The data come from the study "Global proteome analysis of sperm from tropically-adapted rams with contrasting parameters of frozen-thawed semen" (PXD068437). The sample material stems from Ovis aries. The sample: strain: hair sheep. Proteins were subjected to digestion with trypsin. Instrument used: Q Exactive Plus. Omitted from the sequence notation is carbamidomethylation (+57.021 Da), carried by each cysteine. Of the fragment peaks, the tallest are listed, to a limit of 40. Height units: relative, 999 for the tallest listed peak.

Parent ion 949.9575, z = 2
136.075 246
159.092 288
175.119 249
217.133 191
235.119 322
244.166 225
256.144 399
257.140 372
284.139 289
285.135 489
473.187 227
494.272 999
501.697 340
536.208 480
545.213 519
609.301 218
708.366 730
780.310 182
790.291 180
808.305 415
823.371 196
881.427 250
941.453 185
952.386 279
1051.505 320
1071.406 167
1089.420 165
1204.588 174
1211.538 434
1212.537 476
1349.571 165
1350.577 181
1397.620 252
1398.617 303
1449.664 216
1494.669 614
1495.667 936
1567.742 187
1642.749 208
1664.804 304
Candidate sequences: {"HPPTFDNLYEYFISR": "probable"}
PTMs: none
Theoretical neutral mass: 1897.8999 Da
Precursor mass error: +0.3 ppm
Bond coverage: 5 of 14
Labelled peaks: Imm-Y = 136.075, y1 = 175.119, b2 = 235.119, y14++ = 881.427, p-NH3++ = 941.453, y9 = 1204.588, y11-NH3 = 1449.664, y12 = 1567.742, y13 = 1664.804